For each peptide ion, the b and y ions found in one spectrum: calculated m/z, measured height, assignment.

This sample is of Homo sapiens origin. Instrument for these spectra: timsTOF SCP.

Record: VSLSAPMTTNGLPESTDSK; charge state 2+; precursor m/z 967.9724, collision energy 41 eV
387.224 933 b4
458.261 999 b5
555.314 452 b6
763.347 94 y7
876.431 236 y8
1047.495 575 y10
1172.598 622 b12
1477.684 170 y14

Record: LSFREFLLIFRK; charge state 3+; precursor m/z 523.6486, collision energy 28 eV
390.706 941 b6(2+)
450.282 908 y3
504.293 801 b4
563.366 157 y4
633.336 611 b5
676.450 743 y5
684.911 958 y10(2+)
728.427 479 y11(2+)
780.404 875 b6
789.535 999 y6
893.488 405 b7

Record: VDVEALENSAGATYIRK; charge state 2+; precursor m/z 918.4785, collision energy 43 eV
303.214 696 y2
314.171 324 b3
416.298 593 y3
443.214 717 b4
514.251 999 b5
579.361 496 y4
627.335 276 b6
756.377 868 b7
808.468 999 y7
879.505 510 y8
957.452 276 b9
966.537 393 y9
1080.580 579 y10
1209.622 400 y11
1393.743 400 y13

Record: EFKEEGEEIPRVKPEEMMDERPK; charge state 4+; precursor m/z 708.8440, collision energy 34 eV
277.118 550 b2
400.267 220 y3
518.234 467 y8(2+)
529.309 999 y4
534.256 467 b4
631.281 477 y10(2+)
644.336 293 y5
672.825 481 b11(2+)
720.320 431 b6
775.377 541 y6
822.913 344 y13(2+)
906.417 266 y7
927.982 188 y15(2+)
992.503 362 y16(2+)
1035.460 270 y8

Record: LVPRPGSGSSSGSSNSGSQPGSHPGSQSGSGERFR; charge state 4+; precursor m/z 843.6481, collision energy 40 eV
707.420 302 b7
729.353 534 b16(2+)
744.851 936 y14(2+)
757.863 402 b17(2+)
773.361 861 y15(2+)
821.888 698 y16(2+)
885.917 999 y17(2+)
957.944 490 y19(2+)
1001.460 440 y20(2+)
1025.537 459 b11
1054.491 57 b23(2+)
1169.591 270 b13
1174.024 396 y24(2+)

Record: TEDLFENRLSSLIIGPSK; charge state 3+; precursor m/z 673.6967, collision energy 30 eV
331.198 837 y3
346.124 661 b3
388.219 999 y4
459.209 688 b4
501.303 770 y5
559.777 945 b9(2+)
603.293 554 b10(2+)
606.277 567 b5
614.387 419 y6
642.885 648 y12(2+)
707.407 992 y13(2+)
727.471 378 y7
735.320 783 b6
780.941 797 y14(2+)
814.503 412 y8
837.483 952 y15(2+)
894.996 904 y16(2+)
901.535 439 y9
959.518 702 y17(2+)
1005.464 209 b8
1118.548 493 b9

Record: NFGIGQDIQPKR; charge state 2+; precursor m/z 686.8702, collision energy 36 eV
262.119 935 b2
400.267 414 y3
432.224 786 b4
528.325 691 y4
641.409 988 y5
756.436 999 y6
941.516 723 y8
1054.600 744 y9

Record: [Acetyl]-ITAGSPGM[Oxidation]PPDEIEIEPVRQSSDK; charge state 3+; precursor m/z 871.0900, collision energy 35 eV
720.363 379 y6
765.394 430 y13(2+)
870.403 509 b9
871.434 999 y15(2+)
1082.482 363 b11
1088.533 407 b20(2+)
1142.542 423 y21(2+)

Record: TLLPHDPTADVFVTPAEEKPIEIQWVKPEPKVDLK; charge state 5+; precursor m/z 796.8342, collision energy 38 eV
215.139 201 b2
260.197 798 y2
328.223 467 b3
350.224 165 y6(2+)
375.224 719 y3
474.292 582 y4
531.267 999 b10(2+)
580.801 905 b11(2+)
654.335 884 b12(2+)
677.362 481 b6
699.440 683 y6
733.922 604 y12(2+)
754.393 72 b14(2+)
925.535 266 y8
960.054 417 y16(2+)
1024.101 568 y17(2+)
1053.630 72 y9
1061.526 941 b10
1160.595 668 b11
1237.189 439 y21(2+)
1287.713 388 y22(2+)

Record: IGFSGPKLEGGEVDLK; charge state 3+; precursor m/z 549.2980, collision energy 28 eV
260.197 289 y2
318.181 246 b3
375.224 412 y3
405.213 431 b4
423.714 137 y8(2+)
465.258 715 b9(2+)
474.292 478 y4
544.303 530 y10(2+)
559.287 601 b6
586.801 540 b12(2+)
592.830 521 y11(2+)
621.340 502 y12(2+)
636.335 502 b13(2+)
660.356 322 y6
664.856 999 y13(2+)
687.382 227 b7
693.849 758 b14(2+)
717.378 507 y7
738.391 796 y14(2+)
766.901 786 y15(2+)
800.466 208 b8
846.420 483 y8
929.509 459 b9
959.504 241 y9
986.531 393 b10
1184.652 194 y11

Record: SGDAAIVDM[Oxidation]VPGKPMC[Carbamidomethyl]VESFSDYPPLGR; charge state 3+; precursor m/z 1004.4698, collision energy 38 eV
232.140 533 y2
270.169 896 y5(2+)
331.125 533 b4
402.162 777 b5
442.277 747 y4
515.246 999 b6
539.330 814 y5
614.314 629 b7
629.311 67 b13(2+)
702.393 311 y6
729.341 370 b8
817.420 525 y7
876.377 503 b9
877.897 592 y15(2+)
904.452 481 y8
941.945 637 y16(2+)
970.456 296 y17(2+)
975.445 651 b10
980.944 533 b19(2+)
1018.982 651 y18(2+)
1051.521 474 y9
1068.516 555 y19(2+)
1138.553 799 y10
1199.547 518 y21(2+)
1237.040 770 b23(2+)
1249.082 947 y22(2+)
1419.145 74 b27(2+)

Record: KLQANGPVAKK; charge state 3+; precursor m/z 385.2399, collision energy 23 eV
346.245 723 y3
370.245 999 b3
445.313 745 y4
513.309 671 y10(2+)
542.366 522 y5
599.388 380 y6

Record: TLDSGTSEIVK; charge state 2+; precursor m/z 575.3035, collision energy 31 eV
330.166 754 b3
359.265 676 y3
417.198 901 b4
474.219 646 b5
488.308 970 y4
575.267 519 b6
662.299 598 b7
676.388 255 y6
733.409 793 y7
820.441 627 y8
935.468 999 y9
1003.494 490 b10

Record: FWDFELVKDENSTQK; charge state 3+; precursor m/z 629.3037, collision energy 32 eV
334.155 269 b2
376.219 353 y3
449.182 381 b3
463.251 289 y4
475.233 686 y8(2+)
524.767 297 y9(2+)
577.294 321 y5
581.309 353 y10(2+)
645.830 257 y11(2+)
706.337 345 y6
712.330 321 b11(2+)
719.365 815 y12(2+)
776.878 618 y13(2+)
821.364 128 y7
838.377 498 b6
869.918 999 y14(2+)
870.399 321 b14(2+)
949.458 124 y8
1048.527 92 y9
1161.611 173 y10